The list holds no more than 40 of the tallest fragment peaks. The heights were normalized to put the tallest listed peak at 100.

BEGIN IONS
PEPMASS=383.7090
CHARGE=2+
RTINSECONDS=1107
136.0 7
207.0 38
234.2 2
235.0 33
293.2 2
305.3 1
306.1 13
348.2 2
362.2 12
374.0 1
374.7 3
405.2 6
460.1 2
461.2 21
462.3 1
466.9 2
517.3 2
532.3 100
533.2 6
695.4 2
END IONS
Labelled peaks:
- 234.2: y2 +SK
- 362.2: y4 +GA
- 461.2: y5 +V
- 532.3: y6 +A
- 695.4: y7 +Y
- 235.0: b2 +AY
- 306.1: b3 +A
- 405.2: b4 +V
- 533.2: b6 +GA
- 207.0: a2
- 374.7: precursor-H2O++
- 136.0: Y immonium
Candidate: AYAVGASK (prob. 99%)
Modified residues: none
Calculated monoisotopic mass: 765.4021 Da
Precursor mass error: +1.8 ppm
Matched intensity: 95%
Bonds covered: 5 of 7
Species: Mycobacterium tuberculosis
Order taken from the database: G5-A6, S7-K8

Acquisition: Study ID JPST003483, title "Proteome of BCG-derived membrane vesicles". Source organism: Mycobacterium tuberculosis variant bovis BCG. Recorded for this sample: strain: BCG; material: membrane vesicles; extract: SDS-PAGE in-gel tryptic digest. The protease used was trypsin. Which instrument? LTQ Orbitrap Velos Pro. Fragment tolerance: 0.5 m/z.